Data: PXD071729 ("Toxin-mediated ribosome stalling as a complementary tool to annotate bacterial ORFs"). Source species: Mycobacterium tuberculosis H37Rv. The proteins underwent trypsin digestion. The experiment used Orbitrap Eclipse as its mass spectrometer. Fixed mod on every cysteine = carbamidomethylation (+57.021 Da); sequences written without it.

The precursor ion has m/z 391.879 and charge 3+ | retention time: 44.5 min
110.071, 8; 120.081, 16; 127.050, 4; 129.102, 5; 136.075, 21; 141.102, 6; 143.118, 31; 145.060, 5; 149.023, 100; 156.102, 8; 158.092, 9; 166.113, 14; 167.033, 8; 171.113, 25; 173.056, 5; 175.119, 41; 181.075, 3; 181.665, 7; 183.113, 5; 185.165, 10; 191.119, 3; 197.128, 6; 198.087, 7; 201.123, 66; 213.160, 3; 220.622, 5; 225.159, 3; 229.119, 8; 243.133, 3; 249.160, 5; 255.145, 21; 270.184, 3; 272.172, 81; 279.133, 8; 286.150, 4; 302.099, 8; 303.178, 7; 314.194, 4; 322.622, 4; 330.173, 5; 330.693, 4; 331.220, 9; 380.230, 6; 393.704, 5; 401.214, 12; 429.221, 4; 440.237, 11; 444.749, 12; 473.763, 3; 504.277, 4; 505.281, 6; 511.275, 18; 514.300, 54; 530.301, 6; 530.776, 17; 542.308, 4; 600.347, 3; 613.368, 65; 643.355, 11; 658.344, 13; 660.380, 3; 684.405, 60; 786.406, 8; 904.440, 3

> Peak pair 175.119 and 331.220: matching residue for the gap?
A difference of 156.101 is observed; it matches arginine (R), residue mass 156.101.

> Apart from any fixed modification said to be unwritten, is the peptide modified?
No, none.

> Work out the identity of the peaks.
175.119 y1, 143.118 a2, 171.113 b2, 530.776 y9 2+, 166.113 y2 2+, 444.749 y7 2+, 643.355 y5-NH3, 331.220 y2, 158.092 y1-NH3, 302.099 internal GDE, 380.230 y6 2+, 314.194 y2-NH3, 542.308 y4-NH3, 330.693 y5 2+, 429.221 y3-NH3, 660.380 y5

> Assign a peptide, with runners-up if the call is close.
LGDEVTLDRR
Confidence: firm, 99%
Likely co-fragmented peptide: DIASGAFAHQR [z=3] - 229.119 b2, 303.178 y2, 440.237 y3, 511.275 y4, 658.344 y5, 786.406 y7